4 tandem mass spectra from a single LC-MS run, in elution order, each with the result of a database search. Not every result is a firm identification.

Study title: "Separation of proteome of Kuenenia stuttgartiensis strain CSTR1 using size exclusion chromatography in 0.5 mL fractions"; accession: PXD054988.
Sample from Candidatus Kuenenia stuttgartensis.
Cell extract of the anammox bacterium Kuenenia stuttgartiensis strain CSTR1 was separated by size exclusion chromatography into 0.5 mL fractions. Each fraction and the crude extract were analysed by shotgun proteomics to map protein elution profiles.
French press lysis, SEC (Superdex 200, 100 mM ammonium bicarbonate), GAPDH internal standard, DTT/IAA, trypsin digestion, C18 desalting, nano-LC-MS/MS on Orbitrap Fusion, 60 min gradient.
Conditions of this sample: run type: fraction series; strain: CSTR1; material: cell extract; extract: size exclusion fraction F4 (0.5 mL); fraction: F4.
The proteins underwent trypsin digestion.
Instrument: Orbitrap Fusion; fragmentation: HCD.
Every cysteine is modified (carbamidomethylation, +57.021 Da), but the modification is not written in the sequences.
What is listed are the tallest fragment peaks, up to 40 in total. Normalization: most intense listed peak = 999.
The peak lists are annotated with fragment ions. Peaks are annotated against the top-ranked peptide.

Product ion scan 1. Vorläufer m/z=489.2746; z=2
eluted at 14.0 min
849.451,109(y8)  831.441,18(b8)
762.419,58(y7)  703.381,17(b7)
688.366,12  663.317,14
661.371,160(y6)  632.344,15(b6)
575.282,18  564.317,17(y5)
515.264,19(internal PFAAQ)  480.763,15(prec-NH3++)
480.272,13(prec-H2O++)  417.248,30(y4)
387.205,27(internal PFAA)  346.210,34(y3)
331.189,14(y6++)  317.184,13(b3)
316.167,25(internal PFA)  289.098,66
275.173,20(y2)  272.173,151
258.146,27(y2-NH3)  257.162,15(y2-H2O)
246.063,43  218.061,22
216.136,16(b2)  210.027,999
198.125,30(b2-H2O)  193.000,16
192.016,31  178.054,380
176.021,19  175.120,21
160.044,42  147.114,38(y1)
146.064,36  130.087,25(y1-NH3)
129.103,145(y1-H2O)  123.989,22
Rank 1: KSTPFAAQK
Conf.: very strong
Alternatives: none
Precursor error: +0.5 ppm
Measured neutral mass: 976.535 Da

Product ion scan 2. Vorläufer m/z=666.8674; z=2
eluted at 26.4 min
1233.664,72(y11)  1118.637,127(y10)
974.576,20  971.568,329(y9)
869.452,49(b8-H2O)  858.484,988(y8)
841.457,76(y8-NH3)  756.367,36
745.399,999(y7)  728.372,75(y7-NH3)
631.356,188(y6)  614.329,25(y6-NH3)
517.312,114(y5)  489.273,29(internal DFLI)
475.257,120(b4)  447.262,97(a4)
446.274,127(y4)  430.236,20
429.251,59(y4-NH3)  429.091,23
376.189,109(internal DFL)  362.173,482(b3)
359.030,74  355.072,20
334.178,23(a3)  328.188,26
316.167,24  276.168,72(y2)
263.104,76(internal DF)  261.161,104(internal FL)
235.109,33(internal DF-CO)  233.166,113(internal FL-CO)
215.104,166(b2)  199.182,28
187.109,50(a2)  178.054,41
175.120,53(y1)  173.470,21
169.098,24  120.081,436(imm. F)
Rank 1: VDFLINNAGITR
Conf.: very strong
Alternatives: none
Precursor error: +0.4 ppm
Measured neutral mass: 1331.720 Da

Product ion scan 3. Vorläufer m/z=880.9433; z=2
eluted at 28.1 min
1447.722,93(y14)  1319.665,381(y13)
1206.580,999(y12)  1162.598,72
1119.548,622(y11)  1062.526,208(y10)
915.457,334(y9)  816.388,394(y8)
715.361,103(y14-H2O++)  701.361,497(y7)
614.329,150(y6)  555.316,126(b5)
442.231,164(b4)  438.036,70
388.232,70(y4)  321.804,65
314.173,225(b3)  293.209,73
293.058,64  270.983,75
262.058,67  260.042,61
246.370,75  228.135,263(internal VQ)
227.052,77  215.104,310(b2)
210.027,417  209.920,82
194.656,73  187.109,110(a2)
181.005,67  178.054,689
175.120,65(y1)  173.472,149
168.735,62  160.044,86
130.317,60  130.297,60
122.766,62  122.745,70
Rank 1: DVVQLSGFVDSPEAAAR
Conf.: very strong
Alternatives: none
Precursor error: -1.2 ppm
Measured neutral mass: 1759.872 Da

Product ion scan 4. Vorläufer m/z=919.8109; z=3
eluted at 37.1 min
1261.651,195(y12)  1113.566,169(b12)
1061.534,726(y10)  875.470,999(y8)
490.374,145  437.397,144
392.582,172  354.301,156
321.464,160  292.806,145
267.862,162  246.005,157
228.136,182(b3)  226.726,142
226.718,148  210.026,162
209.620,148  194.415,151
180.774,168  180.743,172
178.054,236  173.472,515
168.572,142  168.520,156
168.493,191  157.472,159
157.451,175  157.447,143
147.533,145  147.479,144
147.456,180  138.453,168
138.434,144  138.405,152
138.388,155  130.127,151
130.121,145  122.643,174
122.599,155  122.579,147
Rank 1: GGLVEEGMAVGIIAAQSIGEPGTQLTMK
Conf.: weak
Alternatives: none
Measured neutral mass: 2756.411 Da